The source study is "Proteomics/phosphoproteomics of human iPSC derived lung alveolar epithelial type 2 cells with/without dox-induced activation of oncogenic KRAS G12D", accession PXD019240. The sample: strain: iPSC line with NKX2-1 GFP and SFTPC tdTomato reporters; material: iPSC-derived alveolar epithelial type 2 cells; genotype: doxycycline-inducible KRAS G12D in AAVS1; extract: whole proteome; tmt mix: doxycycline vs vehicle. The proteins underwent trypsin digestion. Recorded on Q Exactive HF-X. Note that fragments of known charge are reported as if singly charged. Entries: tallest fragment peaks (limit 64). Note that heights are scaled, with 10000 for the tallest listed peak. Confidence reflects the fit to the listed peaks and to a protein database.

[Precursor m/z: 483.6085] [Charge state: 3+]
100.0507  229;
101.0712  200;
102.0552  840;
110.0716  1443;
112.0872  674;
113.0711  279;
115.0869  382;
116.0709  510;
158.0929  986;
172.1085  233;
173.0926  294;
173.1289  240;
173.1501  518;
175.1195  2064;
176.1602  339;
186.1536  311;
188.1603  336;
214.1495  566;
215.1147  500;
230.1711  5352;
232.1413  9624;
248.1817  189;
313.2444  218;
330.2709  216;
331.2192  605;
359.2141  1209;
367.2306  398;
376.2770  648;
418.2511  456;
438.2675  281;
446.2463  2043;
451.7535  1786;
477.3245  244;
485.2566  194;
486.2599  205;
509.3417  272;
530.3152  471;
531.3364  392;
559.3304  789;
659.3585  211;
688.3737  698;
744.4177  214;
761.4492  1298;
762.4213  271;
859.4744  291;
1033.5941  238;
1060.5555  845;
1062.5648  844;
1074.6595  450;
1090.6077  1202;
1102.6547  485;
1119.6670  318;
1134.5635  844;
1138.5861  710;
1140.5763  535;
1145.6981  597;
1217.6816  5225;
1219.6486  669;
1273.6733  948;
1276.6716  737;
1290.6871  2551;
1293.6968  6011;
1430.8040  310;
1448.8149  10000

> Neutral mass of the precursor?
Neutral mass = 3 × (m/z − 1.00728) = 1447.804 Da.

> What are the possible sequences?
(tmt)-ESIEGK(tmt)DGR, confident

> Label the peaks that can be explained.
{"175.1195": "y1", "232.1413": "y2", "761.4492": "y5", "1090.6077": "y8", "359.2141": "b1", "446.2463": "b2", "559.3304": "b3", "688.3737": "b4", "1102.6547": "b6", "1217.6816": "b7", "158.0929": "y1-NH3", "215.1147": "y2-NH3", "744.4177": "y5-NH3", "331.2192": "a1", "418.2511": "a2", "531.3364": "a3", "1074.6595": "a6", "1448.8149": "p", "530.3152": "int(GK(tmt)D)", "659.3585": "int(EGK(tmt)D)", "102.0552": "Imm-E", "112.0872": "Imm-R-NH3", "230.1711": "whole tag"}

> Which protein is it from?
Lysine-specific demethylase 3B (KDM3B, Q7LBC6), residues 277 to 285.